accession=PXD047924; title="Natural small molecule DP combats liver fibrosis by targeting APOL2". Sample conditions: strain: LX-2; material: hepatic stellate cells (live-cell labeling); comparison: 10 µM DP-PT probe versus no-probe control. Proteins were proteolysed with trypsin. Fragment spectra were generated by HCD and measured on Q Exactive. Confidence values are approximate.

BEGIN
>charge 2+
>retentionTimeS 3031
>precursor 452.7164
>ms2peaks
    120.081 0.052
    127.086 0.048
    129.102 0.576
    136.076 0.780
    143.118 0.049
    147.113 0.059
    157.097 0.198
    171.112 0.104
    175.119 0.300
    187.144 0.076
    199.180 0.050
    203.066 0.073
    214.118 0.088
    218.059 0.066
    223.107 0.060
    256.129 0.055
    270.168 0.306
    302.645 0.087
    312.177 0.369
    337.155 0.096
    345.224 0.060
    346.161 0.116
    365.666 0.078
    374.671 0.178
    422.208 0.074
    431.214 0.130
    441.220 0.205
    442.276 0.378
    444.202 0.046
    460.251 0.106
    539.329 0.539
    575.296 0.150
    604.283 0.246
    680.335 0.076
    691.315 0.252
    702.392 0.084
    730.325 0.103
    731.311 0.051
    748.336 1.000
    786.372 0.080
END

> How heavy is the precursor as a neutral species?
It is 903.418 Da, since (m/z − 1.00728) × 2 gives that value.

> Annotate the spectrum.
129.102  a1
136.076  Imm-Y
157.097  b1
175.119  y1
214.118  b2
302.645  y4 2+
312.177  y2
337.155  y5-H2O 2+
346.161  y5 2+
374.671  y6 2+
441.220  y3
444.202  p-NH3 2+
604.283  y4
691.315  y5
731.311  y6-NH3
748.336  y6

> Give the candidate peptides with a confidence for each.
(carb)-LGSYEHR
Match probability: 85%
Close rivals: something unlisted (15%)